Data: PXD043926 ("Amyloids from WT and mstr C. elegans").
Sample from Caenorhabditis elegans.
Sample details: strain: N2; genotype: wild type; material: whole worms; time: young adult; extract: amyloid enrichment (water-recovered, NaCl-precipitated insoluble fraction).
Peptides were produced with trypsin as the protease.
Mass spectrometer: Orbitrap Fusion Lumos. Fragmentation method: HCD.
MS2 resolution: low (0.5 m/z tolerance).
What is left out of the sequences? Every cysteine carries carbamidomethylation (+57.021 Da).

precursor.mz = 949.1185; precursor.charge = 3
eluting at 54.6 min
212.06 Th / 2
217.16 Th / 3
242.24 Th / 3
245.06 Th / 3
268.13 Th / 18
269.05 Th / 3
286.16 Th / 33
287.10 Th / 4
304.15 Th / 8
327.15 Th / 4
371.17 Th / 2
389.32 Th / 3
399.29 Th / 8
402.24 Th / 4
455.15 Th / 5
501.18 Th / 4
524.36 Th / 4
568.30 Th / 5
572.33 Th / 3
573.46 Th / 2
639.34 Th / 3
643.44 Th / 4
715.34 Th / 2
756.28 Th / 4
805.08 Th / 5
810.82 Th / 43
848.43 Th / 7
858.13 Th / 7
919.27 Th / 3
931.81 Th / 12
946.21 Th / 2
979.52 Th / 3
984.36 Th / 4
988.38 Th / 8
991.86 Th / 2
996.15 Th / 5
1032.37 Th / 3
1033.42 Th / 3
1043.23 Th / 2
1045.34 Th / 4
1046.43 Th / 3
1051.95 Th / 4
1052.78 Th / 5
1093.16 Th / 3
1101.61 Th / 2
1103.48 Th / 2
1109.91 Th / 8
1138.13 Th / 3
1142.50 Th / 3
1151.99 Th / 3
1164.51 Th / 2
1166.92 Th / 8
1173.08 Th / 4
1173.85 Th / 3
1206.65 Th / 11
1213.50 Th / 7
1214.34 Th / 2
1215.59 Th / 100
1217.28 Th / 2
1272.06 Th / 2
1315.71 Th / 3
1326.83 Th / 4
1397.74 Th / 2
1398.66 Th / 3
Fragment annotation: 217.16: b2, 286.16: b3-H2O, 304.15: b3, 399.29: b4-H2O, 524.36: y4, 639.34: y5, 810.82: y21+++, 858.13: y15++, 931.81: b17++ or y16++, 1051.95: y18++, 1109.91: y19++, 1166.92: y20++, 1213.50: y10, 1214.34: y10 isotope, 1397.74: y12
Top hit: DTSLPNDQLFGFLAITKDDDDETFK
Conf.: 0.99
Modified residues: none | Chemical formula: C126H189N29O46 | Precursor mass error: -0.2 ppm | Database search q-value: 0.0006 | Precursor neutral mass: 2844.334 Da | Order not fixed by the main ion series: D1-T2, Q8-F10, G11-L13, A14-I15, T16-D20, E22-K25